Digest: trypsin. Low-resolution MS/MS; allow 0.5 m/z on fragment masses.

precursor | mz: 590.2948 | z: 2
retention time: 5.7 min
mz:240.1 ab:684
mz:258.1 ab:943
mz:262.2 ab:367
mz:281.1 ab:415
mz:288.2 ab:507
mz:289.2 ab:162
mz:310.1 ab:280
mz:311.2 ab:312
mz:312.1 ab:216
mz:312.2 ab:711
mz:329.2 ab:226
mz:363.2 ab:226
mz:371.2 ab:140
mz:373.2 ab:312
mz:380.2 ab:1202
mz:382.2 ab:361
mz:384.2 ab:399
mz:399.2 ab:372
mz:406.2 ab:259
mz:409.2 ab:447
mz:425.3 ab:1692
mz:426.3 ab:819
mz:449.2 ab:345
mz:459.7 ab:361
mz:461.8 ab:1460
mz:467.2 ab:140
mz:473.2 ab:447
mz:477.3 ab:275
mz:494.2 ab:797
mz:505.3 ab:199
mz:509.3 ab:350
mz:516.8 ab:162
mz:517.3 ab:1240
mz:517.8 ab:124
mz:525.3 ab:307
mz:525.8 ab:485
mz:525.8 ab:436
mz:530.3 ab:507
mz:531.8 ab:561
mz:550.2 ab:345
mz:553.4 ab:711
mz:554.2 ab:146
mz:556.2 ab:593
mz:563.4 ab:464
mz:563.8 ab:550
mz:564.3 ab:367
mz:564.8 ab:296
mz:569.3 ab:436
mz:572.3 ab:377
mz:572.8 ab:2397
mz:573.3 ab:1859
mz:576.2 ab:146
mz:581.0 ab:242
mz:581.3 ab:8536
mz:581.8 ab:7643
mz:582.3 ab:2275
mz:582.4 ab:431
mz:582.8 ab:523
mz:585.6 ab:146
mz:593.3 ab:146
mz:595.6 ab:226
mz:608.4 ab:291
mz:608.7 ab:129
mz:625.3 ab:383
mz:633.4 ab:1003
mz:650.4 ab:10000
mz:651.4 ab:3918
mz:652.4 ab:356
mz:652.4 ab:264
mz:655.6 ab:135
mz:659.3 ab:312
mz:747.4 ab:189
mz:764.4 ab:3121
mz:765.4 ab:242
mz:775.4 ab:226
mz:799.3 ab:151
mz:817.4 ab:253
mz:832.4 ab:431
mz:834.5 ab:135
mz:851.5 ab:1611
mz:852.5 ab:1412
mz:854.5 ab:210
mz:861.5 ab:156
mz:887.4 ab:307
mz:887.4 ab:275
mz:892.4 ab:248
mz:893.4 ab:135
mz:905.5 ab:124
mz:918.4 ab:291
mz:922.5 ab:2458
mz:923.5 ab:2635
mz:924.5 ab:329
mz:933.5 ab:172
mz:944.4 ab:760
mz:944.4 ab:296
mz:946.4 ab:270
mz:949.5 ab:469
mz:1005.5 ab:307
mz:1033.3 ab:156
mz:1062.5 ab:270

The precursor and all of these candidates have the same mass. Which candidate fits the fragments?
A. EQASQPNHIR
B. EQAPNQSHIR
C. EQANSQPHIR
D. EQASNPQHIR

Answer: D
Ion matches (b and y): 13 for A, 11 for B, 13 for C and 16 for D.

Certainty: 99%
Peak assignments:
288.2  y2
425.3  y3
553.4  y4
650.4  y5
764.4  y6
851.5  y7
922.5  y8
461.8  y8 2+
258.1  b2
329.2  b3
530.3  b5
892.4  b8
1005.5  b9
633.4  y5-NH3
240.1  b2-H2O
311.2  b3-H2O
312.2  b3-NH3
399.2  b4-NH3
581.3  p-H2O 2+
554.2  y4 iso1
651.4  y5 iso1
765.4  y6 iso1
893.4  b8 iso1